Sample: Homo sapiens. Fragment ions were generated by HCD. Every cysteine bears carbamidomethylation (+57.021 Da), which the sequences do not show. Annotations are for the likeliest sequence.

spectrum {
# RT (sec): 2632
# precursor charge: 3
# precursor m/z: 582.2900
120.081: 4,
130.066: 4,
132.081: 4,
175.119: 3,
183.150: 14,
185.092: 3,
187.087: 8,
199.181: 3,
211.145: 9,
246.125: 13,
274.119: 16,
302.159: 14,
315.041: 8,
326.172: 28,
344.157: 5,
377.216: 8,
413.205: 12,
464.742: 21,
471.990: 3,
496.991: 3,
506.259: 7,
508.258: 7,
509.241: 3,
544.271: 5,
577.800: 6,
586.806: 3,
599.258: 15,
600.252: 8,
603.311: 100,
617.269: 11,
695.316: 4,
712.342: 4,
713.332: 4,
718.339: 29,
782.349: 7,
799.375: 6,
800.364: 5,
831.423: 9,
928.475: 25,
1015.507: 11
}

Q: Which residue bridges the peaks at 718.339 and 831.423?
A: The separation is 113.084, consistent with leucine or isoleucine (L/I) at residue mass 113.084.

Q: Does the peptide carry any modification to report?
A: None.

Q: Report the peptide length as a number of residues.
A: Number of residues: 16.

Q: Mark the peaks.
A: y1 (175.119), int(PL-CO) (183.150), int(SP) (185.092), int(PL) (211.145), a2 (246.125), b2 (274.119), y5^2+ (302.159), int(PLD) (326.172), int(TGNA) (344.157), y3 (377.216), int(SPLD) (413.205), y8^2+ (464.742), y4 (506.259), y9^2+ (508.258), b6-H2O (599.258), y5 (603.311), b6 (617.269), b7-H2O (712.342), b7-NH3 (713.332), y6 (718.339), b8-H2O (799.375), b8-NH3 (800.364), y7 (831.423), y8 (928.475), y9 (1015.507)

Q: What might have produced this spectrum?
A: SWTGNALSPLDPETTR
Posterior probability: 99%
Alternative assignments: none

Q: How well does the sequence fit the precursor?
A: From the calculated m/z, 582.2882, an error of +3.1 ppm follows.

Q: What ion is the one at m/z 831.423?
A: Peak at m/z 831.423, assigned y7: the last 7 residues (LDPETTR), charge 1+.

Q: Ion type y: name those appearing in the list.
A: y1, y3, y4, y5, y6, y7, y8 and y9.